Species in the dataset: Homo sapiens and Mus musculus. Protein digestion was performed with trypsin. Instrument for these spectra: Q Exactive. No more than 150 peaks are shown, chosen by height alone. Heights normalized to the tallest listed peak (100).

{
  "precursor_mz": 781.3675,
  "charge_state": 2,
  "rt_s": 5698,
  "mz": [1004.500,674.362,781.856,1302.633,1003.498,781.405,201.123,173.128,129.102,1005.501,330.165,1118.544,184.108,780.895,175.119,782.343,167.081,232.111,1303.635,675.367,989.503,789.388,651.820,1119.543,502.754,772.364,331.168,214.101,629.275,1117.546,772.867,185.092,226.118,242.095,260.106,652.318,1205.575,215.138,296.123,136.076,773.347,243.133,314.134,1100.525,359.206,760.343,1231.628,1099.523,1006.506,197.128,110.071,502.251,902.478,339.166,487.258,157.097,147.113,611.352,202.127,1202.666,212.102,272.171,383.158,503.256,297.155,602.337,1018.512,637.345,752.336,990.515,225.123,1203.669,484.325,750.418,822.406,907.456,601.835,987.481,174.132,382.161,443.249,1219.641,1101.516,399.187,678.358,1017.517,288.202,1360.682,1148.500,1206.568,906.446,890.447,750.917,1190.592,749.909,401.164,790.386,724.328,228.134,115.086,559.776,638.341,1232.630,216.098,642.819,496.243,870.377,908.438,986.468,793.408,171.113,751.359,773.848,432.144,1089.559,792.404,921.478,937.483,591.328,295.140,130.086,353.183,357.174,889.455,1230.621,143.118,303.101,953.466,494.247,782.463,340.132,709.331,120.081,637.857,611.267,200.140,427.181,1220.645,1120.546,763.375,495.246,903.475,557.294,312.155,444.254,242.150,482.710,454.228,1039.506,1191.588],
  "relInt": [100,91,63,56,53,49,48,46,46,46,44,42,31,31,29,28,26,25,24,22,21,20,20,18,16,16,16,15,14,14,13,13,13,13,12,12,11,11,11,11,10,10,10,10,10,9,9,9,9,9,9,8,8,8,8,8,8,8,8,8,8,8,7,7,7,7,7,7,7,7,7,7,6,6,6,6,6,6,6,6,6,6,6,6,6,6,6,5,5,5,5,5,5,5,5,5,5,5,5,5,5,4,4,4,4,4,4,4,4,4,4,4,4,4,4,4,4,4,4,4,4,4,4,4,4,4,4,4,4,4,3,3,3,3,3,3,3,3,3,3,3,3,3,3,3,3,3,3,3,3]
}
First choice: QMPSESLDPAFSPR, probability 0.99
Mods: none
Elemental formula: C67H104N18O23S
Matched intensity: 31%
Bond coverage: 10 of 13
Protein: BRISC complex subunit Abraxas 2 (ABRAXAS2, Q15018)
Position in protein: 269-282
Organism: Homo sapiens
Assignments: 120.081 [imm F] | 175.119 [y1+] | 232.111 [a2+] | 242.095 [b2-H2O+] | 260.106 [b2+] | 272.171 [y2+] | 296.123 [int. PSE-H2O] | 314.134 [int. PSE] | 340.132 [b3-NH3+] | 359.206 [y3+] | 401.164 [int. PSES] | 559.776 [y10++] | 629.275 [int. PSESLD] | 642.819 [y12-H2O++] | 651.820 [y12++] | 652.318 [y12++ 13C] | 674.362 [y6+] | 675.367 [y6+ 13C] | 772.364 [prec-H2O++] | 772.867 [prec-H2O++ 13C] | 773.347 [b7+] | 789.388 [y7+] | 790.386 [y7+ 13C] | 902.478 [y8+] | 903.475 [y8+ 13C] | 989.503 [y9+] | 1118.544 [y10+] | 1119.543 [y10+ 13C] | 1120.546 [y10+ 13C2] | 1205.575 [y11+] | 1302.633 [y12+] | 1303.635 [y12+ 13C]
Further peaks fit a co-eluting peptide: SLELNPNNSTAMLR, charge 2, m/z 780.39; its peaks: 201.123 [b2+] | 288.202 [y2+] | 330.165 [b3+] | 443.249 [b4+] | 557.294 [b5+] | 591.328 [y5+] | 678.358 [y6+] | 792.404 [y7+] | 906.446 [y8+] | 1003.498 [y9+] | 1117.546 [y10+] | 1230.621 [y11+]